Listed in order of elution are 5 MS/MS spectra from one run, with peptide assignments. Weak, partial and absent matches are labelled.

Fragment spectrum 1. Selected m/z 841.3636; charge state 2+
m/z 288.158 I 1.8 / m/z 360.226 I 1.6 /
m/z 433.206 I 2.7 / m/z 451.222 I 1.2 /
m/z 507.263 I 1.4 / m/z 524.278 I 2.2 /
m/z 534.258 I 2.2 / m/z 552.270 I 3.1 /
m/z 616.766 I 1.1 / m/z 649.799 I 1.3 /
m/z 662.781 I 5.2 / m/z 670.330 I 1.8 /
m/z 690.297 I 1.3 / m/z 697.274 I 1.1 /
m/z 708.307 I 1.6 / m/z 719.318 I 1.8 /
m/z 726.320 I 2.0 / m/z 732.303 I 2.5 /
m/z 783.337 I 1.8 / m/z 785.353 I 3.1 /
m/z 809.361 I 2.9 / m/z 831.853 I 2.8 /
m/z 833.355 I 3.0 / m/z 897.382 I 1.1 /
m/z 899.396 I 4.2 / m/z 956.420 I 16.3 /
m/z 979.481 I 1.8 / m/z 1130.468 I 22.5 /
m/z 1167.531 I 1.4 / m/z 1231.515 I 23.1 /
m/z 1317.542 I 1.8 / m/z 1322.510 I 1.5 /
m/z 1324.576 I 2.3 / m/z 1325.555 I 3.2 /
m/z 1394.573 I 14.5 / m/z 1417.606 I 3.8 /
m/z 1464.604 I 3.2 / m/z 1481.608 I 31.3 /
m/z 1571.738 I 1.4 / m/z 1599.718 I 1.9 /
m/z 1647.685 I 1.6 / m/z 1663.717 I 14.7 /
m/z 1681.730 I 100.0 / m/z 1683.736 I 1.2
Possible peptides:
  SISYTC[Propionamide]GNDYM[Oxidation]AAAK - 90%
Peak identities: 288.158 -> b3; 360.226 -> y4; 433.206 -> b4-H2O; 451.222 -> b4; 507.263 -> y5; 524.278 -> a5; 534.258 -> b5-H2O; 552.270 -> b5; 670.330 -> y6; 708.307 -> b6-H2O; 726.320 -> b6; 732.303 -> y13-H2O(2+); 783.337 -> b7; 785.353 -> y7; 897.382 -> b8; 899.396 -> y8; 956.420 -> y9; 1130.468 -> y10; 1231.515 -> y11; 1322.510 -> b11; 1394.573 -> y12; 1417.606 -> y13-CH4SO; 1481.608 -> y13; 1681.730 -> p

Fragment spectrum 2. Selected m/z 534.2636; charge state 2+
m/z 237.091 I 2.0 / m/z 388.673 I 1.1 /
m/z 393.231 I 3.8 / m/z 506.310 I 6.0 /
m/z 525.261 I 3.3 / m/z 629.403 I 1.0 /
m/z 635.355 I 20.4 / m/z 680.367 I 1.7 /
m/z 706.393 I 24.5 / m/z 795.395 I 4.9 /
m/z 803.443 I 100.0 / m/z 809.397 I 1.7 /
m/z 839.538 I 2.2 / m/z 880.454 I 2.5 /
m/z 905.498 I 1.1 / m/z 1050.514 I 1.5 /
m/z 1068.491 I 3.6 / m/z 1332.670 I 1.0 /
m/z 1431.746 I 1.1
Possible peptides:
  M[Dioxidation]TPAEIFAR - 90%
Peak identities: 237.091 -> a2; 393.231 -> y3; 506.310 -> y4; 525.261 -> p-H2O(2+); 635.355 -> y5; 706.393 -> y6; 803.443 -> y7

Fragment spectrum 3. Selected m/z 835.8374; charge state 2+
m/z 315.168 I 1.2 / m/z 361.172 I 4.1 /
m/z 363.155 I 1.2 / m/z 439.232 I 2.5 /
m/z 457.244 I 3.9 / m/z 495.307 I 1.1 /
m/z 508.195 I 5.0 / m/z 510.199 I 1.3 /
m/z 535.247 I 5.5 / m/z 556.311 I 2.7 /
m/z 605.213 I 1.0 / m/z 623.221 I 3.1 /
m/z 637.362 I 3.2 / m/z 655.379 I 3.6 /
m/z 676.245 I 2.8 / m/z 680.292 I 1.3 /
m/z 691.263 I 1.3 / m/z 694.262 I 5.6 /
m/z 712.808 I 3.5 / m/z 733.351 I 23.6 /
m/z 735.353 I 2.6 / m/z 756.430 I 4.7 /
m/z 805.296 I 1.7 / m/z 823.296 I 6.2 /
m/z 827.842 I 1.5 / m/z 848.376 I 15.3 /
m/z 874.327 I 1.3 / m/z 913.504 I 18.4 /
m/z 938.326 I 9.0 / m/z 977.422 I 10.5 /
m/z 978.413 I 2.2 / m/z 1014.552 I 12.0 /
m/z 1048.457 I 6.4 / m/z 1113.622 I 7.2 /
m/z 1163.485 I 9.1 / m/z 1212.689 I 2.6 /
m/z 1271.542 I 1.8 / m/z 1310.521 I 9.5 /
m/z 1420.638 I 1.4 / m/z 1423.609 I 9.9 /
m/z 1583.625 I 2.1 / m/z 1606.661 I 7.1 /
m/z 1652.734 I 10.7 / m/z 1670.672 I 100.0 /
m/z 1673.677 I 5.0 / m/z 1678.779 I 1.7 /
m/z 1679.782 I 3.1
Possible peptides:
  SC[Carbamidomethyl]LM[Oxidation]DAEDPTC[Propionamide]WR - 70%
Peak identities: 508.195 -> b4; 535.247 -> y3; 605.213 -> b5-H2O; 623.221 -> b5; 676.245 -> b6-H2O; 694.262 -> b6; 733.351 -> y5; 805.296 -> b7-H2O; 823.296 -> b7; 848.376 -> y6; 874.327 -> b8-CH4SO; 938.326 -> b8; 977.422 -> y7; 1048.457 -> y8; 1163.485 -> y9; 1310.521 -> y10; 1423.609 -> y11; 1583.625 -> y12; 1670.672 -> p

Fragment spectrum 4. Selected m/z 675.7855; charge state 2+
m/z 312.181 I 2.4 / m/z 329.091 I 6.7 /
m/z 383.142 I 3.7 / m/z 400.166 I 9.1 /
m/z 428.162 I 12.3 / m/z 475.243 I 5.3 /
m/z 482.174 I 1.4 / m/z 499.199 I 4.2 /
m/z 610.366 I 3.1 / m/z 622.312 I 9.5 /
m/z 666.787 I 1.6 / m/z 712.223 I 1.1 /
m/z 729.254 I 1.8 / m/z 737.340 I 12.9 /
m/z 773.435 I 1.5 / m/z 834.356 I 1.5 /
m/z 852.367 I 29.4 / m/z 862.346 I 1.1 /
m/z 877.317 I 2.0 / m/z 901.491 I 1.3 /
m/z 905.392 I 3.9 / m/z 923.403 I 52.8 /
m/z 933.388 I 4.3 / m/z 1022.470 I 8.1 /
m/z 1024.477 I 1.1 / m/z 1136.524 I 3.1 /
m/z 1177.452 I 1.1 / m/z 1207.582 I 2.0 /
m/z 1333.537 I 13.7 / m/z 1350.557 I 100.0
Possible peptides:
  C[Pyro-carbamidomethyl]ANVADDFYHR - 75%
Peak identities: 312.181 -> y2; 329.091 -> b3; 400.166 -> a4; 428.162 -> b4; 475.243 -> y3; 482.174 -> b5-NH3; 499.199 -> b5; 622.312 -> y4; 712.223 -> b7-NH3; 729.254 -> b7; 737.340 -> y5; 834.356 -> y6-H2O; 852.367 -> y6; 905.392 -> y7-H2O; 923.403 -> y7; 1022.470 -> y8; 1136.524 -> y9; 1350.557 -> p

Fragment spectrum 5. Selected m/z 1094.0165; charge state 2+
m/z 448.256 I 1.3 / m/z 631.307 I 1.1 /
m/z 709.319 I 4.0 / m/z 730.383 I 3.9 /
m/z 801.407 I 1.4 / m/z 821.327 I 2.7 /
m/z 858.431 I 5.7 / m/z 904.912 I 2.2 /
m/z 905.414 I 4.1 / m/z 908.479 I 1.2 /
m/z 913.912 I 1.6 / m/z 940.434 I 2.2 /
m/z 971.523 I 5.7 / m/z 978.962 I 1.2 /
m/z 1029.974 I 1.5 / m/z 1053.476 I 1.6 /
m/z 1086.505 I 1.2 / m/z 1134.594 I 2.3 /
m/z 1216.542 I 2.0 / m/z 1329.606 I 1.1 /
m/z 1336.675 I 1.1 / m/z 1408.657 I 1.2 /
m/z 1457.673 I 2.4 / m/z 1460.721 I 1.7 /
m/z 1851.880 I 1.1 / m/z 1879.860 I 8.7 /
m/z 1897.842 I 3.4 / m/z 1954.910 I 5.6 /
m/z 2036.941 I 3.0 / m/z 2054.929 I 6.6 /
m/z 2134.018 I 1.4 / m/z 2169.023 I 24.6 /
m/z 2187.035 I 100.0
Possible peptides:
  KADGSATVQLYSDAAC[Carbamidomethyl]TSAGTL - 90%
Peak identities: 631.307 -> b7; 709.319 -> y7; 730.383 -> b8; 858.431 -> b9; 904.912 -> b18-H2O(2+); 905.414 -> b18-NH3(2+); 913.912 -> b18(2+); 940.434 -> b19-H2O(2+); 971.523 -> b10; 1053.476 -> y11; 1134.594 -> b11; 1216.542 -> y12; 1329.606 -> y13; 1457.673 -> y14; 1460.721 -> b15-H2O; 1879.860 -> b19-H2O; 1897.842 -> b19; 1954.910 -> b20; 2187.035 -> p

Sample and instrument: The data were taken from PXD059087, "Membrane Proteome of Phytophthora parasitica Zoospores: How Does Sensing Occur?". This one is from Phytophthora nicotianae. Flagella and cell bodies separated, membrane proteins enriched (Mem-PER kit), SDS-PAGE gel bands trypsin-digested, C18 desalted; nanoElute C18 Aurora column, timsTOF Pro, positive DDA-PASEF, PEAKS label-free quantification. Experimental condition: material: zoospore flagella membrane fraction; time: zoospore stage; medium: V8 liquid medium, then 2% water agar for 7 days, zoospores released in water; extract: membrane-enriched (Mem-PER), SDS-PAGE gel band in-gel tryptic digest. Enzyme: trypsin. For these measurements the instrument was timsTOF Pro.